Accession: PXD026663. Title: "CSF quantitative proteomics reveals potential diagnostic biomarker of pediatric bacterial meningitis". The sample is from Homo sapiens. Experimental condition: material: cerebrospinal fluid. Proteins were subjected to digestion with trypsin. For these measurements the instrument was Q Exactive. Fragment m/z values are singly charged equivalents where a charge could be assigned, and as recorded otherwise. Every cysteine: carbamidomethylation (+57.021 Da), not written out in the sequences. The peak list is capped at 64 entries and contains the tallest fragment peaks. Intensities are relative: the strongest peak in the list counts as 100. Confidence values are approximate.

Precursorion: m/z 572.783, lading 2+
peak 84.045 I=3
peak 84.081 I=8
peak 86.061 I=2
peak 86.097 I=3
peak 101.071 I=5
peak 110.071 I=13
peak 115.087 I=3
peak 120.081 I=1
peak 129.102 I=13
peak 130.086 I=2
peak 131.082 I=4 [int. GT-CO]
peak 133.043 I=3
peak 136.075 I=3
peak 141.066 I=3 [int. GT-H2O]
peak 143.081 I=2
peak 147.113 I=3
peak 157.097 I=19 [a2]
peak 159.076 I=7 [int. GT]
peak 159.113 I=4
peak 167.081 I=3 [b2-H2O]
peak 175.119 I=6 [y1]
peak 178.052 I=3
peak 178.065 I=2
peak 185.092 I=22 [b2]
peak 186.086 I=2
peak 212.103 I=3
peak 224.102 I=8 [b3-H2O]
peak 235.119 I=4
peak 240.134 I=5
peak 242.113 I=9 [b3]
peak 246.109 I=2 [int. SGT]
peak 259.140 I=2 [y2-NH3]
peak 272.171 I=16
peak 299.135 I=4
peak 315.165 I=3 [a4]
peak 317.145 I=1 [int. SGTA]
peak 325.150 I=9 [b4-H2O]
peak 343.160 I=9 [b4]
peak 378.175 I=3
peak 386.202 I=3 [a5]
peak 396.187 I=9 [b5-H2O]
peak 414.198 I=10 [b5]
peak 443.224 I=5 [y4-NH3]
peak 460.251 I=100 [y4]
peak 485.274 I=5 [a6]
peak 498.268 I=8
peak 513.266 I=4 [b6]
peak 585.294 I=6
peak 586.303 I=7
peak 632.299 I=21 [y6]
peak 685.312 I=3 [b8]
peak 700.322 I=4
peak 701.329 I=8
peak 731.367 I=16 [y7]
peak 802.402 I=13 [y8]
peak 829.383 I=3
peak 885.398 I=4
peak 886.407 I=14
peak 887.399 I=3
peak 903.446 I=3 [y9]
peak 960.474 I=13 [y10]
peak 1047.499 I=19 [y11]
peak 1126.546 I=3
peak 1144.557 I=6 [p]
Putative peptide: PSGTAVGDPSTR - 0.99
Matched intensity: 66% | Backbone bonds with an ion: 8 of 11 | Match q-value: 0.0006 | Species: Homo sapiens | Precursor neutral mass: 1143.551 Da